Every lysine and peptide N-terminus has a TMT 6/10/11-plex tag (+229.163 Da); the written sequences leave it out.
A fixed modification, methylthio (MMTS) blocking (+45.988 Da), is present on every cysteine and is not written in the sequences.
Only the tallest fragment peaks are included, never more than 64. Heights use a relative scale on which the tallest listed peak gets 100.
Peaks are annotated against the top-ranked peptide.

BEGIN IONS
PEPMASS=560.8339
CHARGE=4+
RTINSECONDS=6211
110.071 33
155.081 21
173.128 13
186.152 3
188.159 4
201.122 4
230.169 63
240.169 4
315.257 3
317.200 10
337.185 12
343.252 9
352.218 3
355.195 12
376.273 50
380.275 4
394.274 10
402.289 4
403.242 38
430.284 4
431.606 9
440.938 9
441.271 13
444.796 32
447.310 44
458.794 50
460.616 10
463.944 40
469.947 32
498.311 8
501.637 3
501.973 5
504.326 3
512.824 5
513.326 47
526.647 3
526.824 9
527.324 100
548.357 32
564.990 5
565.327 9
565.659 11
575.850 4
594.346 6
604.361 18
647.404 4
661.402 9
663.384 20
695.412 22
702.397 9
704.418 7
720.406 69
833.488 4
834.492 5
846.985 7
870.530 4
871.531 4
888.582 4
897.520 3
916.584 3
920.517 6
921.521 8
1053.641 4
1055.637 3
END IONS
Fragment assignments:
527.324,b5++
720.406,y5
230.169,intact tag
458.794,b4++
376.273,y1
447.310,y2
403.242,b7+++
110.071,Imm-H
548.357,y3
469.947,b9+++
695.412,b9-H2O++
155.081,PG internal
663.384,y4
604.361,b7++
441.271,b8+++ iso1
173.128,LS-CO internal
355.195,PGLS internal
565.659,b12+++ iso2
394.274,b3++
565.327,b12+++ iso1
343.252,b1
702.397,y5-H2O
440.938,b8+++
704.418,b9++
846.985,b12++
920.517,y7
594.346,y10++
564.990,b12+++
1053.641,b5
201.122,LS internal
575.850,b6++
430.284,y2-NH3
833.488,y6
888.582,a4
526.647,b11+++
315.257,a1
916.584,b4
Peptide matches:
  IKSEHPGLSIGDTAK: near certain
Elemental formula: C91[13C]12H173N22[15N]3O29; Calculated monoisotopic mass: 2239.3145 Da; Matched intensity: 75%; Bonds covered: 13 of 14

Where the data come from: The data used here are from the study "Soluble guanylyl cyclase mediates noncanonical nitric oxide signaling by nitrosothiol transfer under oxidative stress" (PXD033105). The study's record names Mus musculus and Rattus norvegicus. The digesting enzyme was trypsin. Tandem mass spectra were obtained on Q Exactive HF.